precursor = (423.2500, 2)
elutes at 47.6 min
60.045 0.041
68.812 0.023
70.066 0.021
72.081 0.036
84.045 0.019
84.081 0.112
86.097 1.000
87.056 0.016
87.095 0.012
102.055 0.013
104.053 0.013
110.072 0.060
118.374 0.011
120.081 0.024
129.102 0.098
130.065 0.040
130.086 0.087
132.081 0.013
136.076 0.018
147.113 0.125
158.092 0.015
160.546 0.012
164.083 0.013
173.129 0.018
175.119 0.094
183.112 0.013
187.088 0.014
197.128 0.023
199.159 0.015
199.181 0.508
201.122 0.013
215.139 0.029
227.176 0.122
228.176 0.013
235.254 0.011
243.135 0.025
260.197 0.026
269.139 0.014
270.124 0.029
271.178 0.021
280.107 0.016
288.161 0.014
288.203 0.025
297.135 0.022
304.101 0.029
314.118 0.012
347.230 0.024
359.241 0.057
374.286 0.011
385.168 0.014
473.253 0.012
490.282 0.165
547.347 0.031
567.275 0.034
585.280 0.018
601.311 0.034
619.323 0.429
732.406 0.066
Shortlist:
1) LLEMALR (0.99)
Calculated mass: 844.4841 Da
Matched intensity: 69%
Cleavages seen: 6 of 6
Measured neutral mass: 844.485 Da
Annotated peaks: 84.045 -> E-18 immonium, 86.097 -> L/I immonium, 102.055 -> E immonium, 104.053 -> M immonium, 158.092 -> y1-17, 175.119 -> y1, 199.181 -> a2, 215.139 -> internal-LE-28, 227.176 -> b2, 243.135 -> internal-LE, 271.178 -> y2-17, 288.203 -> y2, 359.241 -> y3, 473.253 -> y4-17, 490.282 -> y4, 601.311 -> y5-18, 619.323 -> y5, 732.406 -> y6

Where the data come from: Sample source (organism): Maribacter sp. MAR_2009_72. Sample details: strain: MAR_2009_72 (DSM 29384); material: cells; medium: HaHa_100V with 0.3 g/L casamino acids; treatment: galactose; dose: 2 g/L; time: harvest at OD600 0.25. Proteins were proteolysed with trypsin. Spectra were acquired by HCD fragmentation; the instrument was Q Exactive HF.